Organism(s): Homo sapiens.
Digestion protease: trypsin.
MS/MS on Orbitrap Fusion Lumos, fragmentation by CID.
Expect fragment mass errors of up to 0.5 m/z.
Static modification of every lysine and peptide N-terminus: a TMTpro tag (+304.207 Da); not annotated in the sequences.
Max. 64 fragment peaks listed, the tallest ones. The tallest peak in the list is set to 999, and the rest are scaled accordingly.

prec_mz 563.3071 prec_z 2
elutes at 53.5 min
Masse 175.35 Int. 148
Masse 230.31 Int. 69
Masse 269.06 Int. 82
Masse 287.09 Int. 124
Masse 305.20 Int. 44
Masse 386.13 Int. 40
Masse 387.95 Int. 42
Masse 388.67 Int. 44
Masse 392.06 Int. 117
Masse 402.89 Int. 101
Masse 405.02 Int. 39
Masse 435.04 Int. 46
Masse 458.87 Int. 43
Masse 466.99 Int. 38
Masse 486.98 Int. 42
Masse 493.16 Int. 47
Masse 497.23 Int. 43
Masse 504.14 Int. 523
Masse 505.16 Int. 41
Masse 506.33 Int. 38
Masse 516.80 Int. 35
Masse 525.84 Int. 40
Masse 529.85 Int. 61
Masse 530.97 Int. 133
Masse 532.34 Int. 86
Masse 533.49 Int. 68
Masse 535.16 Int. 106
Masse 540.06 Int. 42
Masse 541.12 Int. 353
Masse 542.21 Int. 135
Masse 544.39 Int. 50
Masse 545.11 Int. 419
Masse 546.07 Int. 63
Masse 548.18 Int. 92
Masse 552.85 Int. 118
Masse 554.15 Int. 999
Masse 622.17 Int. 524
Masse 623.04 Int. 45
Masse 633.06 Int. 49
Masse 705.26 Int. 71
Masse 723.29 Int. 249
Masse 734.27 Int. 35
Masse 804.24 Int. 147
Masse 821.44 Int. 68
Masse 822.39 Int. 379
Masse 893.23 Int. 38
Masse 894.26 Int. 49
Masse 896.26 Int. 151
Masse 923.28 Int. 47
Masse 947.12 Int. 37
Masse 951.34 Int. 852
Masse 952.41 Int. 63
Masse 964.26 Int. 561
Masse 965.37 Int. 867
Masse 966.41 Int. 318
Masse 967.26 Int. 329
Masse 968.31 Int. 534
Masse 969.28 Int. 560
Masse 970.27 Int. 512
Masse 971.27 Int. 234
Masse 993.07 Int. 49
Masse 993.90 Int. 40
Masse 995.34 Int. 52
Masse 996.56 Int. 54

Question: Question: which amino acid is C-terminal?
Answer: R, arginine.

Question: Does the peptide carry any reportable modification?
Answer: No modifications to list.

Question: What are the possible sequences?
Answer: STETVER
Estimated confidence: near certain, 99%

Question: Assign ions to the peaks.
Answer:
y2-NH3+	287.09
y3-NH3+	386.13
b1+	392.06
b2+	493.16
y4+	504.14
y4+ isotope	505.16
precursor-H2O++	554.15
b3+	622.17
b3+ isotope	623.04
b4-H2O+	705.26
b4+	723.29
y6+	734.27
b5-H2O+	804.24
b5+	822.39
b6+	951.34
b6+ isotope	952.41

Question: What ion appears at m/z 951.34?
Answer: m/z 951.34 = b6+; the first 6 residues (STETVE), charge 1+.

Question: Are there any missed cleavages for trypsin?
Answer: None were missed.

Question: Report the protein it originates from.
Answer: Protein deacetylase HDAC6 (HDAC6, Q9UBN7), residues 441 to 447.

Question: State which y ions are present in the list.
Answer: y4 and y6.